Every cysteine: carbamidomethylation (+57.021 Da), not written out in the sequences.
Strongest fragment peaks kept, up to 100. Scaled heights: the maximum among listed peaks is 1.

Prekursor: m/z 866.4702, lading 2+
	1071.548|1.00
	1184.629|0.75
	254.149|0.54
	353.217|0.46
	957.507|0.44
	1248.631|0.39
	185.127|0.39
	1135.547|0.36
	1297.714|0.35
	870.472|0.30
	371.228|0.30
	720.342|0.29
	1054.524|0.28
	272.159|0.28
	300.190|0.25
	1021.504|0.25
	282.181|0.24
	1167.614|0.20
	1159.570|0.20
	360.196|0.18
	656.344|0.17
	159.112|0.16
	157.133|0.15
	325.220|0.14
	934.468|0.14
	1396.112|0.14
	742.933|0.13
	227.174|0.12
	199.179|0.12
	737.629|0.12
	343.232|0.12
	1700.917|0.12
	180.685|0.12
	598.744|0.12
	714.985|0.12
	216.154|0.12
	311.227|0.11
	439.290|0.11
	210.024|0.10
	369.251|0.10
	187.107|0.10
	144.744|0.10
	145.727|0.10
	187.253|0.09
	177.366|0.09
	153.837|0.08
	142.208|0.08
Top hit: ALSVLLNSTINVM(ox)GAGR 0.99
Error: -5.2 ppm
Intensity explained: 69%
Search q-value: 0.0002
Precursor neutral mass: 1730.926 Da
Stretches of unproven order: A1-L2, T9-I10, N11-M13, G14-R17
Peak assignments: a2 = 157.133, b2 = 185.127, b3-H2O = 254.149, b3 = 272.159, int(LSV-H2O) = 282.181, int(LSV) = 300.190, a4 = 343.232, b4-H2O = 353.217, y4 = 360.196, b4 = 371.228, y7-CH4SO = 656.344, y7 = 720.342, y9-CH4SO = 870.472, y9 = 934.468, y10-CH4SO = 957.507, y10 = 1021.504, y11-CH4SO = 1071.548, y11 = 1135.547, y12-CH4SO = 1184.629, y12 = 1248.631, y13-CH4SO = 1297.714

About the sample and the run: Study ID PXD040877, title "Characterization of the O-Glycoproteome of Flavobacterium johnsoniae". Taxonomy: Flavobacterium johnsoniae UW101. Conditions of this sample: strain: UW101; material: soluble fraction; extract: SDS-PAGE gel bands, trypsin digest. Protein digestion was performed with trypsin. What were the spectra measured on? Orbitrap Fusion Lumos.